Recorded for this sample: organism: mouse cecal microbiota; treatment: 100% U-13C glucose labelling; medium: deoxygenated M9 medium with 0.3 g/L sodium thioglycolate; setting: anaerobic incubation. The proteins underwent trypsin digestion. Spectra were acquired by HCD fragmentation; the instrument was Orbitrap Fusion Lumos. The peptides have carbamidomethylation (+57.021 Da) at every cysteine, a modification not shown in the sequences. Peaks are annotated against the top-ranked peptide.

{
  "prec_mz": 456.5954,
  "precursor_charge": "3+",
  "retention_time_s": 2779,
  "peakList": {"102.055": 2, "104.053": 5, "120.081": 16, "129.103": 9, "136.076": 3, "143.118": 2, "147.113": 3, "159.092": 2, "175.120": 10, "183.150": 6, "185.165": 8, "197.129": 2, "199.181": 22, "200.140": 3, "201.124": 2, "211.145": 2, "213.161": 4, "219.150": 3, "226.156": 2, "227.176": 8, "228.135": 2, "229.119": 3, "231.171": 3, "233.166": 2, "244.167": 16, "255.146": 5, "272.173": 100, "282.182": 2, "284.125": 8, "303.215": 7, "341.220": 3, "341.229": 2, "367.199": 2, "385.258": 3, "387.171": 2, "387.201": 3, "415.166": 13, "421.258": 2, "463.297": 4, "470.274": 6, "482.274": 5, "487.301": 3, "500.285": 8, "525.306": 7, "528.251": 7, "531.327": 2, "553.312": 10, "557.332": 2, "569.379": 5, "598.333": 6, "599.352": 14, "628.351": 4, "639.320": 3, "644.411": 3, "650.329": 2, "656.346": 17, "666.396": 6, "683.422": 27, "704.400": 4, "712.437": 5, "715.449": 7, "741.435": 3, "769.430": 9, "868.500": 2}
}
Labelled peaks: 272.173 -> y2, 656.346 -> b6, 599.352 -> y5, 415.166 -> int PDAM, 175.120 -> y1, 769.430 -> b7, 284.125 -> int PDA, 185.165 -> int IV-CO, 500.285 -> y4, 525.306 -> b5, 528.251 -> int PDAMI, 183.150 -> int LP-CO, 255.146 -> y2-NH3, 104.053 -> Imm-M, 482.274 -> y4-H2O, 712.437 -> y6, 628.351 -> a6, 213.161 -> int IV, 387.201 -> y3, 639.320 -> b6-NH3, 229.119 -> int ID, 741.435 -> a7, 211.145 -> int LP, 201.124 -> int ID-CO, 868.500 -> b8
Peptide: KLPDAMIVIDPR
Confidence: confident, 99%
Modified residues: none
Elemental formula: C61H106N16O17S
Calculated mass: 1366.7643 Da
Bond coverage: 7 of 11
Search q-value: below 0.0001